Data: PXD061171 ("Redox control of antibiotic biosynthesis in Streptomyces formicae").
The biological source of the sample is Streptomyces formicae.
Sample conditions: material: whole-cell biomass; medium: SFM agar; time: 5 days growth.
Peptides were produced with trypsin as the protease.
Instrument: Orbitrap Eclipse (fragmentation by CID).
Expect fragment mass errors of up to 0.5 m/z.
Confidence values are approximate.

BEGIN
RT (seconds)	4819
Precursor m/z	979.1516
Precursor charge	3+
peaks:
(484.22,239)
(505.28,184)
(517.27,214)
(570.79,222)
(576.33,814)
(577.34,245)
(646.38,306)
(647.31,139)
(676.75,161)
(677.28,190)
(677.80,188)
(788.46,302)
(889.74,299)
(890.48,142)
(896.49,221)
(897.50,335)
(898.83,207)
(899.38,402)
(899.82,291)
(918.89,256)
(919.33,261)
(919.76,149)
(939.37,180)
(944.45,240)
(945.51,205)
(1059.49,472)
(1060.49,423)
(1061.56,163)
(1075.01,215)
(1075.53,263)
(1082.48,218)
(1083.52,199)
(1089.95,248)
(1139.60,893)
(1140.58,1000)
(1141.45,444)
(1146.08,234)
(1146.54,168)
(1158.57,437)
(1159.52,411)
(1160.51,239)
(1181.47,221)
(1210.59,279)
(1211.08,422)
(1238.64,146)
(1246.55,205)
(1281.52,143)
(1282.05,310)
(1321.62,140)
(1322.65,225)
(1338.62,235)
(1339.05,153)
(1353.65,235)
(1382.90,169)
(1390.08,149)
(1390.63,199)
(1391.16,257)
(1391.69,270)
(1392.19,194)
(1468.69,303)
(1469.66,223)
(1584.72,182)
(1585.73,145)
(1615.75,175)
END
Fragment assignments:
- y5, 517.27
- y6, 646.38
- y8, 896.49
- y10, 1082.48
- y11, 1139.60
- y12, 1238.64
- y13++, 677.28
- y17++, 939.37
- y20++, 1075.01
- b2, 505.28
- b3, 576.33
- b5, 788.46
- b7, 944.45
- b8, 1059.49
- b9, 1158.57
- b10, 1321.62
- b11, 1468.69
- b14++, 899.38
- b9-H2O, 1140.58
- b3 M+1, 577.34
- y6 M+1, 647.31
- b9-H2O M+1, 1141.45
- b11 M+1, 1469.66
ID: (tmtpro)-EAAPDGVDVYFDNVGGEHLEAAISR (near certain, 99%)
PTMs: a TMTpro tag on the N-terminus; Molecular formula: C122[13C]7H196N32[15N]2O44; Theoretical neutral mass: 2934.4320 Da; Precursor error: +0.3 ppm; Precursor neutral mass: 2934.433 Da; Order taken from the database: E1-A2, P4-D5, G6-V7, G16-E17, H18-L19, A21-R25